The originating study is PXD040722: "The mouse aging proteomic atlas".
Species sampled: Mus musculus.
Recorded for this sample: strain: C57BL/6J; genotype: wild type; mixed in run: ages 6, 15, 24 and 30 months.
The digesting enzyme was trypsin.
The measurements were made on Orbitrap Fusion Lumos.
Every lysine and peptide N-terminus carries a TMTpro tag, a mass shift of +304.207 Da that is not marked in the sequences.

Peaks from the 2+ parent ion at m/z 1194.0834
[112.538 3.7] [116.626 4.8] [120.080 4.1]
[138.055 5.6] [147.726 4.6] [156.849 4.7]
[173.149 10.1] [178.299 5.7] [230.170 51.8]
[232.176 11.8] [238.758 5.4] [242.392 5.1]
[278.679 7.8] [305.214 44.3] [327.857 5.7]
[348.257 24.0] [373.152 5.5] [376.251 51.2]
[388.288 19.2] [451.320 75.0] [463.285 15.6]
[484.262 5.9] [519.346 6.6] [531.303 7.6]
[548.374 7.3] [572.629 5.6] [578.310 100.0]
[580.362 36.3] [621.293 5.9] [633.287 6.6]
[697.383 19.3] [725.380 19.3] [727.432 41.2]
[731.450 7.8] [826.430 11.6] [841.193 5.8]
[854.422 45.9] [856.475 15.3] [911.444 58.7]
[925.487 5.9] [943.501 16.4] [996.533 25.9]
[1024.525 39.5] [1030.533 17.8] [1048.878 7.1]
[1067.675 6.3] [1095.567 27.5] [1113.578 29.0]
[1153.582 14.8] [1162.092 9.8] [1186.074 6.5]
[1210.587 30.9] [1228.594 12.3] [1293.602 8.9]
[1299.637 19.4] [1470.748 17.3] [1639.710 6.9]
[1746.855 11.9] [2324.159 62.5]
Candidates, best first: {"ASDFEGIADM[+15.9949]SSEFEK": 0.99}
PTMs: oxidation on M10; Molecular formula: C91[13C]14H161N19[15N]4O37S; Calculated monoisotopic mass: 2386.1496 Da; Precursor mass error: +1.1 ppm; Matched intensity: 68%; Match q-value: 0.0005; Protein's organism: Mus musculus; Measured neutral mass: 2386.152 Da; Specificity: one end was not made by the enzyme
Peak identities:
[112.538 3.7](unassigned) [116.626 4.8](unassigned) [120.080 4.1](F immonium)
[138.055 5.6](unassigned) [147.726 4.6](unassigned) [156.849 4.7](unassigned)
[173.149 10.1](unassigned) [178.299 5.7](unassigned) [230.170 51.8](unassigned)
[232.176 11.8](unassigned) [238.758 5.4](unassigned) [242.392 5.1](unassigned)
[278.679 7.8](unassigned) [305.214 44.3](intact tag) [327.857 5.7](unassigned)
[348.257 24.0](a1) [373.152 5.5](unassigned) [376.251 51.2](b1)
[388.288 19.2](unassigned) [451.320 75.0](y1) [463.285 15.6](b2)
[484.262 5.9](unassigned) [519.346 6.6](unassigned) [531.303 7.6](unassigned)
[548.374 7.3](unassigned) [572.629 5.6](unassigned) [578.310 100.0](b3)
[580.362 36.3](y2) [621.293 5.9](unassigned) [633.287 6.6](unassigned)
[697.383 19.3](a4) [725.380 19.3](b4) [727.432 41.2](y3)
[731.450 7.8](unassigned) [826.430 11.6](a5) [841.193 5.8](unassigned)
[854.422 45.9](b5) [856.475 15.3](y4) [911.444 58.7](b6)
[925.487 5.9](y5-18) [943.501 16.4](y5) [996.533 25.9](a7)
[1024.525 39.5](b7) [1030.533 17.8](y6) [1048.878 7.1](unassigned)
[1067.675 6.3](unassigned) [1095.567 27.5](b8) [1113.578 29.0](y7-64)
[1153.582 14.8](unassigned) [1162.092 9.8](unassigned) [1186.074 6.5](unassigned)
[1210.587 30.9](b9) [1228.594 12.3](y8-64) [1293.602 8.9](unassigned)
[1299.637 19.4](y9-64) [1470.748 17.3](unassigned) [1639.710 6.9](unassigned)
[1746.855 11.9](unassigned) [2324.159 62.5](unassigned)